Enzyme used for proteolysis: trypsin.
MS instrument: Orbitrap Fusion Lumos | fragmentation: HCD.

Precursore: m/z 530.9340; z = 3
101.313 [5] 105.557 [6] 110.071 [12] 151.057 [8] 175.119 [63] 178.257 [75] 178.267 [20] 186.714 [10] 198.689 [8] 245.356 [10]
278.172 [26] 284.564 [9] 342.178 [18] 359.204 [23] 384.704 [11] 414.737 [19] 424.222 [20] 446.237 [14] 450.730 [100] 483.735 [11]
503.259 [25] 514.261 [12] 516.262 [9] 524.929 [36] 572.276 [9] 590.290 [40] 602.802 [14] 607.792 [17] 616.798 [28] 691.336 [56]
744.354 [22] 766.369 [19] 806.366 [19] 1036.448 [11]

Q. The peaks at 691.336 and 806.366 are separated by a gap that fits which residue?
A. The spacing comes out at 115.030. That corresponds to aspartate (D), residue mass 115.027.

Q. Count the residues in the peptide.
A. It has 14 residues.

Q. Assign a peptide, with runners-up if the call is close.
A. RRLETEDTSGSPSR (confidence 0.99)

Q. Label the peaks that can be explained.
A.
175.119 → y1
278.172 → b4++
342.178 → y3-NH3
359.204 → y3
384.704 → b6-NH3++
446.237 → y4
450.730 → b7++
503.259 → y5
524.929 → precursor-H2O+++
572.276 → y6-H2O
590.290 → y6
607.792 → b11-H2O++
616.798 → b11++
691.336 → y7
806.366 → y8
1036.448 → y10

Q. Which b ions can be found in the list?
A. b4, b7 and b11.

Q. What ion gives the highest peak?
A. Ion: b7++. m/z: 450.730. Corresponds to the first 7 residues (RRLETED), charge 2+.

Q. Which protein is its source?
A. Lamin-B2 (Lmnb2, P21619), residues 417 to 430.